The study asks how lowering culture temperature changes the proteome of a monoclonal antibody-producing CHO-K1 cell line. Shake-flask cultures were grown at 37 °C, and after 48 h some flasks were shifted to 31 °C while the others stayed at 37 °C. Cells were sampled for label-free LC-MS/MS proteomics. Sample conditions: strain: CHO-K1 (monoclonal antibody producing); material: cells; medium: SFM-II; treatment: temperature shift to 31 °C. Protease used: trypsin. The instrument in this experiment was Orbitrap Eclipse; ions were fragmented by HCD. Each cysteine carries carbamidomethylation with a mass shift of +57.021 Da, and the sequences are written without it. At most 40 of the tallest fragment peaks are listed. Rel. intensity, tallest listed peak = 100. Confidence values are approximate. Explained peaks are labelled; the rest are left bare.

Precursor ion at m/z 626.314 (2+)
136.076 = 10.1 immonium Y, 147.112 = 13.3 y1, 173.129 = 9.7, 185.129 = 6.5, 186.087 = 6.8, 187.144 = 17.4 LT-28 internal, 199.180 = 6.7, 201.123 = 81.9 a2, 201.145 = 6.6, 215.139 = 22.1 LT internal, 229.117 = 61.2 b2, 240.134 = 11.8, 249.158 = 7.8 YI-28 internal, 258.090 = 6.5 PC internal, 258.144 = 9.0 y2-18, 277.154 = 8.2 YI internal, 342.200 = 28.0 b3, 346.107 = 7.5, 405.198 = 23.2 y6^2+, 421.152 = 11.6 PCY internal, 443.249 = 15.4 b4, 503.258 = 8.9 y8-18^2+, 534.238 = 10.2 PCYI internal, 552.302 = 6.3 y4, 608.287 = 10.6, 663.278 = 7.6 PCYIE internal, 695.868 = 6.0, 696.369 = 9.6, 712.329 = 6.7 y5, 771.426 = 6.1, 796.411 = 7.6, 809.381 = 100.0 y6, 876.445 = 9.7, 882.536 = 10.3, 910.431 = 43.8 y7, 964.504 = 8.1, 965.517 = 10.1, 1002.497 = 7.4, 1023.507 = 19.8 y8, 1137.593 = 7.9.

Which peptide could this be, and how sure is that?
DLLTPCYIEK, probability 99%

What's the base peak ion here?
m/z 809.381 is labelled y6, which refers to the last 6 residues (PCYIEK), charge 1+.

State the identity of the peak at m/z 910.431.
m/z 910.431 is y7: the last 7 residues (TPCYIEK), charge 1+.